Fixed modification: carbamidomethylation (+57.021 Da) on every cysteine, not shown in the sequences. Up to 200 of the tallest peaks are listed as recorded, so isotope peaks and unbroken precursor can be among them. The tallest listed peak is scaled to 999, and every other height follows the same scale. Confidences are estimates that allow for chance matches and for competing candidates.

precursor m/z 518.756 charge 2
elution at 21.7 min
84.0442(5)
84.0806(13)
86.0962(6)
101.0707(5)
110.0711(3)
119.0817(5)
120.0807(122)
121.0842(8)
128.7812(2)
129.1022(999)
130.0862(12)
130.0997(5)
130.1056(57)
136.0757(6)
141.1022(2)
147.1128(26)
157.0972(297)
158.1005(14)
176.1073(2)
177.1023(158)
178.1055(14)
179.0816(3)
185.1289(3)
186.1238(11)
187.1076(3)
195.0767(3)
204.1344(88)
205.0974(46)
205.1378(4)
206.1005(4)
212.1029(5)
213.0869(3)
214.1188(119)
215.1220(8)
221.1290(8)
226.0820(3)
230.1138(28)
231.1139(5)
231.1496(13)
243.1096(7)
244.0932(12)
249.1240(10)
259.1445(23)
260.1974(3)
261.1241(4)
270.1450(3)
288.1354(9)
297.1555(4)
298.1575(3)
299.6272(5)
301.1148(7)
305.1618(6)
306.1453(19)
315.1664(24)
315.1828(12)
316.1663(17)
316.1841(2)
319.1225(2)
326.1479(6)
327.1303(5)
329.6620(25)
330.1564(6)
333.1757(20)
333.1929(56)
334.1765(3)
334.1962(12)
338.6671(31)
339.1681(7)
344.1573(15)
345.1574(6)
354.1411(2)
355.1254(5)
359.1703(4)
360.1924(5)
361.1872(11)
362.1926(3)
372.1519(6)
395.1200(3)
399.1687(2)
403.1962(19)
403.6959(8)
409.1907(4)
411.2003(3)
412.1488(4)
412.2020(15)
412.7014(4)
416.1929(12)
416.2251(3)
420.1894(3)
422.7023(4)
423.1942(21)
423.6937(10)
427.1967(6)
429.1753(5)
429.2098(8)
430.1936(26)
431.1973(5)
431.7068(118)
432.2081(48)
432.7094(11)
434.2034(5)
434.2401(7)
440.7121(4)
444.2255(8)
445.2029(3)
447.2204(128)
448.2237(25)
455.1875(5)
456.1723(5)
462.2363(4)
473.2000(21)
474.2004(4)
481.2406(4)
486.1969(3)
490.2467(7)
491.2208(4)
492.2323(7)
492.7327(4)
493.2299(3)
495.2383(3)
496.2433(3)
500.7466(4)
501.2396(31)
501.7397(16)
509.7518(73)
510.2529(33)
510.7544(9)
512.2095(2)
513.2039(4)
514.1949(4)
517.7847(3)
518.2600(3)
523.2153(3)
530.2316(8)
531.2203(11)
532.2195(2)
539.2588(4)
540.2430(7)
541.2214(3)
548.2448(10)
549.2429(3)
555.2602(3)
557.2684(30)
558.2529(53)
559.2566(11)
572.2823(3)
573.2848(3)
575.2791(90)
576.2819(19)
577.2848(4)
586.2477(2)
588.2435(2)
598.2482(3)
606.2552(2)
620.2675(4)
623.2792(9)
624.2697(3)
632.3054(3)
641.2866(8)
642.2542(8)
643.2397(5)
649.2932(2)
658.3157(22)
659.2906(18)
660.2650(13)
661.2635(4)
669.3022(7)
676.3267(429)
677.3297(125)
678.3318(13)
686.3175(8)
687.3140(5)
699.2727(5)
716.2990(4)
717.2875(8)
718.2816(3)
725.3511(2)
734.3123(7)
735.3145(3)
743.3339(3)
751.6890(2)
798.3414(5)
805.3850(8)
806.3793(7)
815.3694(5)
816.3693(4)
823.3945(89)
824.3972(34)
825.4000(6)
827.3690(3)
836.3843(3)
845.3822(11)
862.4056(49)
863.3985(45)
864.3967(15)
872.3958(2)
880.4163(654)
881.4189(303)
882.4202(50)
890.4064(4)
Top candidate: GVGFTQNEGK (prob. 0.99)
Modifications: none
Formula: C44H69N13O16
Calculated mass: 1035.4985 Da
Share of listed intensity explained: 89%
Backbone bonds with an ion: 9 of 9
Precursor neutral mass: 1035.497 Da
Explained peaks: 84.0442 (imm E-H2O), 84.0806 (imm K-NH3), 101.0707 (imm Q), 120.0807 (imm F), 121.0842 (imm F iso1), 129.1022 (a2), 130.0862 (y1-NH3), 130.1056 (a2 iso1), 147.1128 (y1), 157.0972 (b2), 158.1005 (b2 iso1), 177.1023 (int. GF-CO), 178.1055 (int. GF-CO iso1), 186.1238 (a3), 187.1076 (y2-NH3), 204.1344 (y2), 205.0974 (int. GF), 205.1378 (y2 iso1), 206.1005 (int. GF iso1), 212.1029 (int. TQ-H2O), 214.1188 (b3), 215.1220 (b3 iso1), 221.1290 (int. FT-CO), 226.0820 (int. NE-H2O), 230.1138 (int. TQ), 231.1139 (int. FT-H2O), 243.1096 (int. QN), 244.0932 (int. NE), 249.1240 (int. FT), 288.1354 (int. GFT-H2O), 301.1148 (int. NEG), 306.1453 (int. GFT), 315.1664 (y3-H2O), 326.1479 (int. TQN-H2O), 329.6620 (y6-H2O^2), 330.1564 (y6-NH3^2), 333.1757 (y3), 333.1929 (a4), 334.1765 (y3 iso1), 334.1962 (a4 iso1), 338.6671 (y6^2), 339.1681 (y6^2 iso1), 344.1573 (int. TQN), 345.1574 (int. TQN iso1), 354.1411 (int. QNE-H2O), 361.1872 (b4), 362.1926 (b4 iso1), 372.1519 (int. QNE), 403.1962 (y7-H2O^2), 403.6959 (y7-H2O^2 iso1), 412.2020 (y7^2), 412.7014 (y7^2 iso1), 429.1753 (int. QNEG), 429.2098 (y4-H2O), 430.1936 (y4-NH3), 431.1973 (y4-NH3 iso1), 431.7068 (y8-H2O^2), 432.2081 (y8-H2O^2 iso1), 432.7094 (y8-H2O^2 iso2), 434.2034 (int. GFTQ), 434.2401 (a5), 440.7121 (y8^2), 444.2255 (b5-H2O), 447.2204 (y4), 448.2237 (y4 iso1), 462.2363 (b5), 473.2000 (int. TQNE), 474.2004 (int. TQNE iso1), 481.2406 (y9-H2O^2), 490.2467 (y9^2), 509.7518 (precursor-H2O^2), 510.2529 (precursor-H2O^2 iso1), 510.7544 (precursor-H2O^2 iso2), 557.2684 (y5-H2O), 558.2529 (y5-NH3), 559.2566 (y5-NH3 iso1), 572.2823 (b6-H2O), 575.2791 (y5), 576.2819 (y5 iso1), 577.2848 (y5 iso2), 658.3157 (y6-H2O), 676.3267 (y6), 677.3297 (y6 iso1), 678.3318 (y6 iso2), 805.3850 (y7-H2O), 815.3694 (b8-H2O), 816.3693 (b8-H2O iso1), 823.3945 (y7), 824.3972 (y7 iso1), 825.4000 (y7 iso2), 862.4056 (y8-H2O), 872.3958 (b9-H2O), 880.4163 (y8), 881.4189 (y8 iso1), 882.4202 (y8 iso2), 890.4064 (b9)

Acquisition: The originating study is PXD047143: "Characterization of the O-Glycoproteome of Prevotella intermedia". Biological source: Prevotella intermedia ATCC 25611 = DSM 20706. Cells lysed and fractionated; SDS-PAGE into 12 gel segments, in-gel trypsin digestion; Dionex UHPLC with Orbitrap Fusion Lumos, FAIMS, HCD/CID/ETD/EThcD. The protein sample was treated with trypsin for digestion. For these measurements the instrument was Orbitrap Fusion Lumos.